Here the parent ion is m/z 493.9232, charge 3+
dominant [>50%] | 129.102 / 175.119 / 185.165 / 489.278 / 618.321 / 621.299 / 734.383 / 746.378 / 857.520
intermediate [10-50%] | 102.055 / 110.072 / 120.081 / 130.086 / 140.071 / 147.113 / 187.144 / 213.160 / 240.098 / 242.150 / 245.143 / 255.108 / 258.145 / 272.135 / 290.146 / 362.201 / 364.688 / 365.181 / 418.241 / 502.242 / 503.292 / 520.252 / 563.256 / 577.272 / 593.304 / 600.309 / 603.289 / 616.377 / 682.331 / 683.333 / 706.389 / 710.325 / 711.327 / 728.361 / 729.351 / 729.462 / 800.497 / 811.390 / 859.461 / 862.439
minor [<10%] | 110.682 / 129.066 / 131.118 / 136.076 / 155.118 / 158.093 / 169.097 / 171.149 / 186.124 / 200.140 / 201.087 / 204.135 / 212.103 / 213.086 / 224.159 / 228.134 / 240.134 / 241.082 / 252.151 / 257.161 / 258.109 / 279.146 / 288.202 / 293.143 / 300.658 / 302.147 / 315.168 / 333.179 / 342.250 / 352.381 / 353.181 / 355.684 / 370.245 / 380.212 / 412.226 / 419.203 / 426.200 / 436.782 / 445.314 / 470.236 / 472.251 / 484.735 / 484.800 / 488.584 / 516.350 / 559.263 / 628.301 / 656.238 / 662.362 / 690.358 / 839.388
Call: DRFTTLQEAKDR (confidence 99%)
Modified residues: none
Elemental formula: C62H102N20O22
Calculated monoisotopic mass: 1478.7478 Da
Explained intensity: 52%
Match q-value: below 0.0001
Source protein: Uricase (uox, A0A8C4IAE6)
Observed mass: 1478.748 Da
Residues whose order the peaks leave open: D1-R2
Fragment ions:
175.119 → y1 +R
290.146 → y2 +D
418.241 → y3 +K
489.278 → y4 +A
245.143 → y4++
618.321 → y5 +E
746.378 → y6 +Q
859.461 → y7 +L
272.135 → b2 +DR
419.203 → b3 +F
520.252 → b4 +T
621.299 → b5 +T
734.383 → b6 +L
862.439 → b7 +Q
158.093 → y1-NH3
472.251 → y4-NH3
600.309 → y5-H2O
300.658 → y5-H2O++
728.361 → y6-H2O
729.351 → y6-NH3
364.688 → y6-H2O++
365.181 → y6-NH3++
255.108 → b2-NH3
502.242 → b4-H2O
603.289 → b5-H2O
302.147 → b5-H2O++
593.304 → a5
706.389 → a6
200.140 → internal-AK
201.087 → internal-EA
240.098 → internal-QE-H2O
242.150 → internal-LQ
258.109 → internal-QE
315.168 → internal-AKD
102.055 → imm E
120.081 → imm F

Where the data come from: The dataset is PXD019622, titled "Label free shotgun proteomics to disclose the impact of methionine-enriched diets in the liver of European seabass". Species of origin: Dicentrarchus labrax. Recorded for this sample: material: liver; time: 85 days of feeding. Digested with trypsin. Analysis was carried out on Q Exactive.